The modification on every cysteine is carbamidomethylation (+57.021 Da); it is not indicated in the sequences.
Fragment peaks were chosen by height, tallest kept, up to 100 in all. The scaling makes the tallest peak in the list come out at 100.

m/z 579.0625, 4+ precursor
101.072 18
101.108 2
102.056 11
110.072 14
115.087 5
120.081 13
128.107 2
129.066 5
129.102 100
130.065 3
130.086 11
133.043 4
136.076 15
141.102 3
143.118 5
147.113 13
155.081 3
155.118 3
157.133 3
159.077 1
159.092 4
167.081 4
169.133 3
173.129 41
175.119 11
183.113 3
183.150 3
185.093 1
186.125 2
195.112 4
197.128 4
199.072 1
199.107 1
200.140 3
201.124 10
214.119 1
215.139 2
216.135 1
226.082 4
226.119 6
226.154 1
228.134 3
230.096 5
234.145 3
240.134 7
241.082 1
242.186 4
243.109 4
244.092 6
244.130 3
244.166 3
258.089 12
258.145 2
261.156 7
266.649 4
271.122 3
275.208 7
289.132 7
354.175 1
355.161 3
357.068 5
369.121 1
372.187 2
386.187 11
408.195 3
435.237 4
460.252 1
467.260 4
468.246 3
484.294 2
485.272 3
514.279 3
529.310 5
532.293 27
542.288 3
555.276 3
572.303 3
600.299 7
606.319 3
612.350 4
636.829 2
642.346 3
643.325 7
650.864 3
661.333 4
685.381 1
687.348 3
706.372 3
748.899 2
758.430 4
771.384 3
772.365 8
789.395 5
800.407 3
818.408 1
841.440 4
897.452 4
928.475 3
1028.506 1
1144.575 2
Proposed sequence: TVKENLDQLKNQIQEPCKK
Conf.: 99%
Chemical formula: C98H169N29O33S
Mass error: +2.2 ppm
Bond coverage: 15 of 18
Protein match: Interferon-induced helicase C domain-containing protein 1 (IFIH1, Q9BYX4)
Observed mass: 2312.221 Da
Order not fixed by the main ion series: T1-V2, K3-N5
Fragment ions:
y(1) 147.113
y(2) 275.208
y(3) 435.237
y(4) 532.293
y(4)²⁺ 266.649
y(5) 661.333
y(6) 789.395
y(9) 1144.575
y(10)²⁺ 636.829
b(2) 201.124
b(5) 572.303
b(6) 685.381
b(7) 800.407
b(8) 928.475
b(11)²⁺ 642.346
b(12)²⁺ 706.372
y(1)-H2O 129.102
y(1)-NH3 130.086
y(4)-H2O 514.279
y(5)-H2O 643.325
y(6)-H2O 771.384
y(6)-NH3 772.365
y(6)-H2O²⁺ 386.187
y(12)-NH3²⁺ 748.899
b(2)-H2O 183.113
b(5)-NH3 555.276
a(2) 173.129
internal-KEN-H2O 354.175
internal-QEP 355.161
internal-KEN 372.187
internal-IQEP 468.246
internal-KENL 485.272
imm(Q) 101.072
imm(K) 101.108
imm(E) 102.056
imm(C(cam)) 133.043

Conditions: The sample derives from Homo sapiens. Experimental condition: material: peripheral blood mononuclear cells; treatment: inflammatory stimulation; extract: cytoplasmic protein fraction; method: Q Exactive, shotgun LC-MS/MS. Digest: trypsin. For these spectra the fragmentation method was HCD.